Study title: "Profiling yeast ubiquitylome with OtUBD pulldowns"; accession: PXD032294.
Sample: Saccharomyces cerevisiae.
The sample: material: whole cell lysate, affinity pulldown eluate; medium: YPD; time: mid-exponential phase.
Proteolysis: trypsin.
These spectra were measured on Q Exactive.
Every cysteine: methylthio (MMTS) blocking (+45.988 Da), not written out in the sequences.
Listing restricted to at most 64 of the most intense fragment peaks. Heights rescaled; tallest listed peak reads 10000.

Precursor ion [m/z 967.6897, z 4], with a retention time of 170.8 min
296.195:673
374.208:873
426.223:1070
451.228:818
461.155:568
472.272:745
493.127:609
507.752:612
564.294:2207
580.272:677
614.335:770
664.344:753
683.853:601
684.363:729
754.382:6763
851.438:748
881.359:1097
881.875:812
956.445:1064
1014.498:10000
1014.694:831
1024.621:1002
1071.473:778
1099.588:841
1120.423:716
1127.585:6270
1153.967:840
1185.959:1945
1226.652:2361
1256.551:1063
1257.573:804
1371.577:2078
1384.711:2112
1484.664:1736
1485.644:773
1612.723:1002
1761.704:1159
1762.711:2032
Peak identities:
- b9, 1014.498
- b7, 754.382
- b10, 1127.585
- b11, 1226.652
- b10^2, 564.294
- b13, 1384.711
- y11, 1371.577
- y15+i, 1762.711
- y20^2, 1185.959
- y12, 1484.664
- y15, 1761.704
- y15^2, 881.359
- b8^2, 426.223
- y7, 956.445
- y10, 1256.551
- y14, 1612.723
- int(PYL), 374.208
- a10, 1099.588
- y20-CH4SO^2, 1153.967
- y3, 451.228
- y8, 1071.473
- b12^2, 664.344
- b8, 851.438
- y4, 580.272
- b9^2, 507.752
- b13-H2O^2, 683.853
Peptide: RPASNIDPYLVTGIMCETVCGAIDNADM(+15.99)TKEFER
Posterior probability: 99%
Could also be: none in contention
PTMs: oxidation on M28
Elemental formula: C161H259N43O55S6
Calculated mass: 3866.7116 Da
Precursor mass error: +4.7 ppm
Bond coverage: 17 of 33
From protein: Glutamine synthetase (GLN1, P32288)
Residues: 334-367
Neutral mass: 3866.730 Da
Residues the ladder does not order: R1-D7, M15-V19, G21-A22, N25-A26, M28-K30, F32-R34